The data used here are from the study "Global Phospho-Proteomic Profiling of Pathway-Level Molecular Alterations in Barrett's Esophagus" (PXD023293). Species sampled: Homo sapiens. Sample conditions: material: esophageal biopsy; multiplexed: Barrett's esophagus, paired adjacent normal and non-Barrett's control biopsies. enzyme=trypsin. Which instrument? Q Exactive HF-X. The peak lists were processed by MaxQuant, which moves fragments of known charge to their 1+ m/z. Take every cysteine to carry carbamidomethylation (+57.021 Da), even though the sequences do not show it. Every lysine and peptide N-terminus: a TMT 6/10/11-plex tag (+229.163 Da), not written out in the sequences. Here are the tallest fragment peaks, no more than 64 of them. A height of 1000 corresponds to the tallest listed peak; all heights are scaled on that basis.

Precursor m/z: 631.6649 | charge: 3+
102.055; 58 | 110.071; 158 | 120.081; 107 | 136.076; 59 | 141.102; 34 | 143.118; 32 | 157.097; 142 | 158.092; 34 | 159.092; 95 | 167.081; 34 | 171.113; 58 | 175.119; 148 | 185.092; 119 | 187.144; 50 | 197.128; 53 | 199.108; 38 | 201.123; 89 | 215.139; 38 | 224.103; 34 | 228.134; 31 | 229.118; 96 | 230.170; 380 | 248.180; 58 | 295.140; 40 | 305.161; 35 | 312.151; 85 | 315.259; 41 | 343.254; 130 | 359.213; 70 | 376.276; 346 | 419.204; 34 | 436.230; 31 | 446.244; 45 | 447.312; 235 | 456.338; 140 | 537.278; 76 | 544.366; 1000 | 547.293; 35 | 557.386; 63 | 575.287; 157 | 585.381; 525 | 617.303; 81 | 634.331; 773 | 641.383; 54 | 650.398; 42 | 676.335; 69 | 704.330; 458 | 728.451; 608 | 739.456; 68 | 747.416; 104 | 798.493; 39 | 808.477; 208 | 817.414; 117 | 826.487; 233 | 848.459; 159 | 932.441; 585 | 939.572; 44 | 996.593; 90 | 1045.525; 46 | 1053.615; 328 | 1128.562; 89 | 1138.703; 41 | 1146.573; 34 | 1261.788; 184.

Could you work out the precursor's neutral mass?
1891.973 Da, obtained as 3 × (m/z − 1.00728).

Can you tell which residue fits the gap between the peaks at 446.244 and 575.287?
Subtraction gives 129.043, which matches the residue mass of glutamate (E) (129.043).

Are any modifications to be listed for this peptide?
No modification to report.

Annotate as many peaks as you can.
- imm(E), 102.055
- imm(F), 120.081
- y1-NH3, 158.092
- y1, 175.119
- intact tag, 230.170
- y2-NH3, 305.161
- b1, 359.213
- y3-NH3, 419.204
- y3, 436.230
- b2, 446.244
- y4, 537.278
- a3, 547.293
- b3, 575.287
- y5-NH3, 617.303
- y5, 634.331
- a4, 676.335
- b4, 704.330
- y6, 747.416
- b5, 817.414
- y7, 848.459
- b6, 932.441
- b7, 1045.525
- b8-H2O, 1128.562
- b8, 1146.573

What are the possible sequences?
ESEELDLTLPTNFR, probability 99%

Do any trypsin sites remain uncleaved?
Zero missed sites.